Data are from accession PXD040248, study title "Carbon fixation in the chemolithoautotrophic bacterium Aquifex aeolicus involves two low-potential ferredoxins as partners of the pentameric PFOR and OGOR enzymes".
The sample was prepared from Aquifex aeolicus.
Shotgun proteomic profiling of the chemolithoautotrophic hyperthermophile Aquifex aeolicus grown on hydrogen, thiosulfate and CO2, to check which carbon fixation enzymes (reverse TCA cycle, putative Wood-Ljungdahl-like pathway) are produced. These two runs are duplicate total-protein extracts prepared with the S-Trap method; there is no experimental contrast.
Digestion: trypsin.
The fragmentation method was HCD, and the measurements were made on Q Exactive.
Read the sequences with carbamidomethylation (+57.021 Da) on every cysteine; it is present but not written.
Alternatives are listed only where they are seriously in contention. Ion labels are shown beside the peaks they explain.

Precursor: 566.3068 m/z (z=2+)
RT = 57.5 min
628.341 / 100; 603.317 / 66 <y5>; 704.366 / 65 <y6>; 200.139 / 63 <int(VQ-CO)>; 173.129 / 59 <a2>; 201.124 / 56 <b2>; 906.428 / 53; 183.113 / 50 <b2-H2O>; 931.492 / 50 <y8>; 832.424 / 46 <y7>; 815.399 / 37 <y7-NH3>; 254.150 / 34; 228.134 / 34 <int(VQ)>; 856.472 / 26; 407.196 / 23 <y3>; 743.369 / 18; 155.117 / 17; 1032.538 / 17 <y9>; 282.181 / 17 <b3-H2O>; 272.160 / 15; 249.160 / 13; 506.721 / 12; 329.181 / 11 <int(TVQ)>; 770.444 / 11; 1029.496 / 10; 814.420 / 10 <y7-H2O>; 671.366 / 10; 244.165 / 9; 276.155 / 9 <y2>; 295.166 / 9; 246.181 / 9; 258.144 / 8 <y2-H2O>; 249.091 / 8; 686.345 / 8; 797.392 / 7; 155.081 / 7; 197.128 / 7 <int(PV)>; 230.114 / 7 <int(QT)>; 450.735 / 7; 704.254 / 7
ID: VTVQTPVMEK
Match probability: 0.99
Error: -1.3 ppm; Intensity explained: 62%; Bond coverage: 7 of 9; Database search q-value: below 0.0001; Taxon: Aquifex aeolicus; Neutral mass: 1130.599 Da; Stretches of unproven order: P6-V7, E9-K10